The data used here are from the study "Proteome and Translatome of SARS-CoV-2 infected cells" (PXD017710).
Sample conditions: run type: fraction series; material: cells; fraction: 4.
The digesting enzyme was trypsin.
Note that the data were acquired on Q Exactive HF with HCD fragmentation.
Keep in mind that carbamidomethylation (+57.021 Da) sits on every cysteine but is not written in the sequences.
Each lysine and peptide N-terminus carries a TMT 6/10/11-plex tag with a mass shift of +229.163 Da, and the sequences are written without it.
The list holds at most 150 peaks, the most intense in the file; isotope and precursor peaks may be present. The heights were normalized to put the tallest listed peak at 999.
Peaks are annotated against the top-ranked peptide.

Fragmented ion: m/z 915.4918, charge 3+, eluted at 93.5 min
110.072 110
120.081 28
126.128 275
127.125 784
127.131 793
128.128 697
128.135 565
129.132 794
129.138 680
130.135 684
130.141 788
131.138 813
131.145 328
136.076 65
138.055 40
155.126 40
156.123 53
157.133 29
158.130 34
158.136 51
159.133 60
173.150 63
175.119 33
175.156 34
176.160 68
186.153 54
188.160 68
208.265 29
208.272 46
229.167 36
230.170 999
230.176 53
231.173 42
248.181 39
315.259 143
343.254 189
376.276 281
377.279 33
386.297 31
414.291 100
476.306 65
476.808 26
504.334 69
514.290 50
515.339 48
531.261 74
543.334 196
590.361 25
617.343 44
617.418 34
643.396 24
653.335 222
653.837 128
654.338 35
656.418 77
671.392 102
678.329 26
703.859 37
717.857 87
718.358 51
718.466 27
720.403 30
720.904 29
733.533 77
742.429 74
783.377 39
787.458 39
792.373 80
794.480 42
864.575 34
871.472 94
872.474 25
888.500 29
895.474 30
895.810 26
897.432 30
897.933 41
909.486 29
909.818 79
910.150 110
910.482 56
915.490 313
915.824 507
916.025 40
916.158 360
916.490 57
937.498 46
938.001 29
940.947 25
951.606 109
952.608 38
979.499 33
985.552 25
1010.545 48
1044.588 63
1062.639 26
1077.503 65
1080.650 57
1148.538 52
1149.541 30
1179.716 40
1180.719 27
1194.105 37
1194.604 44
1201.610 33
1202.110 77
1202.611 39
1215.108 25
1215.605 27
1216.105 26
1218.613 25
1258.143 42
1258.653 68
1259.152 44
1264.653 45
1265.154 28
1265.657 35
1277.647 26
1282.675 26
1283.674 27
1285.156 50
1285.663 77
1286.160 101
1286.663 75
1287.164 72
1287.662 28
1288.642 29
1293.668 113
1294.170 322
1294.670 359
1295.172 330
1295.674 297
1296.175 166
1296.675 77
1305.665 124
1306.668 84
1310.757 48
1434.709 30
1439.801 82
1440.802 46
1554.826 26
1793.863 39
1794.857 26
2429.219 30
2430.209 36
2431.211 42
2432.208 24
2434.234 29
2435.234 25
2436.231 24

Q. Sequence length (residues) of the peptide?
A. The peptide has 17 residues.

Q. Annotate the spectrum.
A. y1 (376.276) | y2 (733.533) | y3 (864.575) | y4 (951.606) | y4^2 (476.306) | y5 (1080.650) | y6 (1179.716) | y6^2 (590.361) | y7 (1310.757) | y8 (1439.801) | y8^2 (720.403) | y9 (1554.826) | y11^2 (937.498) | y16^2 (1201.610) | b1 (343.254) | b2 (414.291) | b3 (543.334) | b4 (671.392) | b5 (742.429) | b6 (871.472) | b7^2 (514.290) | b9 (1305.665) | b9^2 (653.335) | b10 (1434.709) | b10^2 (717.857) | b11^2 (783.377) | b13 (1793.863) | b13^2 (897.432) | b14^2 (940.947) | y5-H2O (1062.639) | b7-NH3 (1010.545) | b9-NH3 (1288.642) | a1 (315.259) | a2 (386.297) | a3 (515.339) | a4 (643.396) | parent-H2O^3 (909.486) | parent-NH3^3 (909.818) | parent^3 (915.490) | imm(Y) (136.076) | intact tag (230.170) | tag reporter (126.128) | tag reporter (127.125) | tag reporter (127.131) | tag reporter (128.128) | tag reporter (128.135) | tag reporter (129.132) | tag reporter (129.138) | tag reporter (130.135) | tag reporter (130.141) | tag reporter (131.138) | tag reporter (131.145) | intact tag+i (231.173) | y1+i (377.279) | y4^2+i (476.808) | b9^2+i (653.837) | b9^2+2i (654.338) | b10^2+i (718.358) | y8^2+i (720.904) | b6+i (872.474) | b13^2+i (897.933) | parent-NH3^3+i (910.150) | parent-NH3^3+2i (910.482) | parent^3+i (915.824) | parent^3+2i (916.158) | parent^3+3i (916.490) | y11^2+i (938.001) | y4+i (952.608) | y6+i (1180.719) | y16^2+i (1202.110) | y16^2+2i (1202.611) | b9+i (1306.668) | y8+i (1440.802) | b13+i (1794.857)

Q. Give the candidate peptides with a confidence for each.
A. {"LAEQAERYDEMVESMKK": "almost certain"}

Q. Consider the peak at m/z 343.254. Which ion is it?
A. m/z 343.254 is identified as b1, representing the first residue (L), charge 1+.